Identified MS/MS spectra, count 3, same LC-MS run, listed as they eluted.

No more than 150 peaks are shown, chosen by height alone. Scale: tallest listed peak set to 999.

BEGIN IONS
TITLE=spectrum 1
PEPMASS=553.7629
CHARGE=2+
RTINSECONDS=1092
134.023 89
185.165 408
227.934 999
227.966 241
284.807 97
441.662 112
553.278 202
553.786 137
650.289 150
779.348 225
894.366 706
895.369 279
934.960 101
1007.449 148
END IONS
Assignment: VLDLC[+57.0215]EDSR (confidence 90%)
Elemental formula: C44H75N13O18S
Protein match: Acyl-CoA dehydrogenase family member 10 isoform X6 (Acad10, A0AAX6SZF6)
Peaks accounted for:
y(7)	894.37
a(2)	185.17
y(7) iso1	895.37
y(6)	779.35
y(8)	1007.45

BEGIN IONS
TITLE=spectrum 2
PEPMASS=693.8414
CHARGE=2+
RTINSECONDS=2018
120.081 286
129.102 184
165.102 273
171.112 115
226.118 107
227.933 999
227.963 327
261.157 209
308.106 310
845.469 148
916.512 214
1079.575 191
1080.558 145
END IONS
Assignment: FC[+57.0215]YADKDLLNK (confidence 90%)
Elemental formula: C62H95N15O19S
Protein match: Multifunctional fusion protein (GW7_09685, G5BZM2)
Peaks accounted for:
b(2)	308.11
imm. F	120.08
y(8)	916.51
y(2)	261.16
y(9)	1079.58
y(1)-H2O	129.10
y(7)	845.47

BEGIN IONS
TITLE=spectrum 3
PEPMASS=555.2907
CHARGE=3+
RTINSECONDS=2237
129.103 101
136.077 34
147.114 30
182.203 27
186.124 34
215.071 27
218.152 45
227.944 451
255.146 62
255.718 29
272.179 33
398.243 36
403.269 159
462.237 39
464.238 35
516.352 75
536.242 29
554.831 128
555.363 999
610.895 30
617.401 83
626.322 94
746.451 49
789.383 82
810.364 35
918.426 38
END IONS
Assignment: [-17.0265]-QASLKDYEETIGKAK (confidence 99%)
Elemental formula: C73H118N18O26
Protein match: Alpha-aminoadipic semialdehyde dehydrogenase (Aldh7a1, Q9DBF1)
Peaks accounted for:
y(4)	403.27
y(1)-H2O	129.10
b(6)	626.32
y(6)	617.40
b(7)	789.38
y(5)	516.35
y(7)	746.45
y(2)	218.15
b(8)	918.43
internal GK	186.12
imm. Y	136.08
y(1)	147.11
internal KDYE	536.24

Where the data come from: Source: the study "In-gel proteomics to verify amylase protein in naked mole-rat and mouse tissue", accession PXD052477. The study's record names Mus musculus and Heterocephalus glaber. Sample conditions: extract: in-gel tryptic digest. Enzymatic digestion was performed using trypsin. Precursors were fragmented using HCD; instrument: Orbitrap Exploris 480.